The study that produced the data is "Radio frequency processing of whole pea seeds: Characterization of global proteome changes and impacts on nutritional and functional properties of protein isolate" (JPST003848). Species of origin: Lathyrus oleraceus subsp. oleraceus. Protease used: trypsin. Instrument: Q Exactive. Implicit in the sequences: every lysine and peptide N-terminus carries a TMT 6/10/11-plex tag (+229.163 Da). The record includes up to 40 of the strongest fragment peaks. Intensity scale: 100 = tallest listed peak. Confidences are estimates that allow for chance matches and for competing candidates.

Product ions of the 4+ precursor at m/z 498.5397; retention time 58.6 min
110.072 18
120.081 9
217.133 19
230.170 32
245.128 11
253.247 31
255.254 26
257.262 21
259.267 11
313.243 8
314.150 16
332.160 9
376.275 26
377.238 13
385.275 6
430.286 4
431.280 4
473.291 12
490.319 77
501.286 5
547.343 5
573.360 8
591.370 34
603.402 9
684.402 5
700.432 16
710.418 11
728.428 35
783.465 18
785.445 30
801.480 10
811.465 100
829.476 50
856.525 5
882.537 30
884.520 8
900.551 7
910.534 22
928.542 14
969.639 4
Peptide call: FITHTVPFSEINK, probability 99%
Modified residues: only the fixed ones
Molecular formula: C88[13C]8H149N19[15N]2O24
Monoisotopic mass: 1990.1293 Da
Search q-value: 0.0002
Order not fixed by the main ion series: P7-E10, I11-N12
Fragment matches:
* 110.072 = H immonium
* 120.081 = F immonium
* 217.133 = int. PF-28
* 230.170 = tag ion
* 245.128 = int. PF
* 314.150 = int. PFS-18
* 332.160 = int. PFS
* 376.275 = y1
* 377.238 = b1
* 473.291 = y2-17
* 490.319 = b2
* 573.360 = b3-18
* 591.370 = b3
* 603.402 = y3
* 700.432 = a4
* 710.418 = b4-18
* 728.428 = b4
* 801.480 = a5
* 811.465 = b5-18
* 829.476 = b5
* 900.551 = a6
* 910.534 = b6-18
* 928.542 = b6